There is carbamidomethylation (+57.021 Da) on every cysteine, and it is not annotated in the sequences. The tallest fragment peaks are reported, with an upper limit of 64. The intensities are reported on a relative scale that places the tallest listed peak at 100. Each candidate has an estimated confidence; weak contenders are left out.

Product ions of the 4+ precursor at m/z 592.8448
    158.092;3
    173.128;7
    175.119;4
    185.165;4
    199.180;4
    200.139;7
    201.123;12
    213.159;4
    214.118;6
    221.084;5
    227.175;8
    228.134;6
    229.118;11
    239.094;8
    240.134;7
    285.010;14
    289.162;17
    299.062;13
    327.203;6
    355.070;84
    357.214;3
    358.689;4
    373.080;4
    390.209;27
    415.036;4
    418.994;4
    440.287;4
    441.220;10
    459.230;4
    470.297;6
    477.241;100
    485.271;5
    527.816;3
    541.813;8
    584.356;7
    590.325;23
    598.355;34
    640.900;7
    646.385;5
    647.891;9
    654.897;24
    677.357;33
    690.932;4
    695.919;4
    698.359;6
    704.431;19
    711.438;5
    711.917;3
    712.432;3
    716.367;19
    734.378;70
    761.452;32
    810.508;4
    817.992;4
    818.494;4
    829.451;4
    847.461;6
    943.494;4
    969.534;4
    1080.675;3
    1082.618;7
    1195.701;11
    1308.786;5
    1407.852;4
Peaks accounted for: y1 +R 175.119, y3 +GG 289.162, y4 +T 390.209, y5 +S 477.241, y6 +L 590.325, y7 +S 677.357, y8 +G 734.378, y9 +I 847.461, b2 +VE 229.118, b3 +K 357.214, b4 +L 470.297, b5 +Q 598.355, b8 +KNE 969.534, b8++ 485.271, b9 +I 1082.618, b9++ 541.813, b10 +L 1195.701, b11 +L 1308.786, b11++ 654.897, b12 +V 1407.852, b12++ 704.431, b13++ +N 761.452, b14++ +I 817.992, y1-NH3 158.092, y5-H2O 459.230, y8-H2O 716.367, y8-H2O++ 358.689, y9-H2O 829.451, y10-H2O 943.494, b11-NH3++ 646.385, b12-NH3++ 695.919, a2 201.123, int LV-CO 185.165, int IL-CO 199.180, int NI-CO 200.139, int LV 213.159, int VN 214.118, int IL 227.175, int NI 228.134, int LVN 327.203, int LLVN 440.287, b14++ isotope 818.494
Proposed peptide: VEKLQKNEILLVNIGSLSTGGR (0.99)
Monoisotopic mass: 2367.3486 Da; Mass error: +0.6 ppm; Share of listed intensity explained: 73%; From protein: Eukaryotic translation initiation factor 2 subunit 3 (eIF2gamma, Q24208); Position in protein: 394-415; Organism: Drosophila melanogaster; Order not fixed by the main ion series: V1-E2, K6-E8

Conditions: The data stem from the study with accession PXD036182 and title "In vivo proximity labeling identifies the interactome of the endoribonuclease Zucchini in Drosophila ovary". This one is from Drosophila melanogaster. Sample conditions: material: ovary; extract: streptavidin-enriched biotinylated peptides. Cleavage enzyme: trypsin. Fragmentation by HCD; spectra measured on Orbitrap Eclipse.